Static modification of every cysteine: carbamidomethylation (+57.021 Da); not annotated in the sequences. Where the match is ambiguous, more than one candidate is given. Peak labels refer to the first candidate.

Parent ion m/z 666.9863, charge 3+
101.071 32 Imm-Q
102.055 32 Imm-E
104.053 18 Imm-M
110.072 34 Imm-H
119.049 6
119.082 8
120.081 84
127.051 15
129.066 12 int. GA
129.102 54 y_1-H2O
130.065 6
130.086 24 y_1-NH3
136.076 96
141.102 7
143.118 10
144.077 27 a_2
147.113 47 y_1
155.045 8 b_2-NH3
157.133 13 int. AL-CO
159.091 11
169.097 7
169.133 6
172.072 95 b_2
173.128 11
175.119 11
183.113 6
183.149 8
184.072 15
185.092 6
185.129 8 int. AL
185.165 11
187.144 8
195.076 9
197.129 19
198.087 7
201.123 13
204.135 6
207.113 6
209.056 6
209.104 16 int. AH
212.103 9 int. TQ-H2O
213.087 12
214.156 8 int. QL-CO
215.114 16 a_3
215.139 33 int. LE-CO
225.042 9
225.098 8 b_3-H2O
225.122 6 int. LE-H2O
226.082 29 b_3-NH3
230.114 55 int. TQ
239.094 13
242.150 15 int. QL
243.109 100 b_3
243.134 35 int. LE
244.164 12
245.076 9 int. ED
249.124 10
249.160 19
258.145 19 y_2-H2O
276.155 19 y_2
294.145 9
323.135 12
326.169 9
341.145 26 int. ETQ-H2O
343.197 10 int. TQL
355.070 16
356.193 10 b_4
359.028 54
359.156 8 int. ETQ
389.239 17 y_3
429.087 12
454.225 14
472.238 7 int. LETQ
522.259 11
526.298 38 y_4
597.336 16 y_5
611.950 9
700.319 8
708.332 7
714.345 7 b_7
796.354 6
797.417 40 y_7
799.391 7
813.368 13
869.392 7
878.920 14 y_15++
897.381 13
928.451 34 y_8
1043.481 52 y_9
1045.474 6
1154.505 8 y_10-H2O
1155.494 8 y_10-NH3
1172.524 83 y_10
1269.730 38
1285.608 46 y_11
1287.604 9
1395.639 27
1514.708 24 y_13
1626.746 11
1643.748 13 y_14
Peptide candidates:
1) NGALETQLEDMEAAHLEK (near certain)
Modifications: none; Molecular formula: C83H135N23O32S; Measured neutral mass: 1997.937 Da; Residues whose order the peaks leave open: N1-G2, T6-Q7, E12-A13

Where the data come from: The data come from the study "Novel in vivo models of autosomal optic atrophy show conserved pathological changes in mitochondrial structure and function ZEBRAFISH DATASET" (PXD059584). Sample species: Danio rerio. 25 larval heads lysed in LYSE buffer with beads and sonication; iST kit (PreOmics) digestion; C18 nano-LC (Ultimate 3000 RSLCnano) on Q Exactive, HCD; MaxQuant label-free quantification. Peptides were produced with trypsin as the protease. Spectra were acquired on Q Exactive. Fragment peaks have been charge-reduced to 1+ wherever their charge could be determined.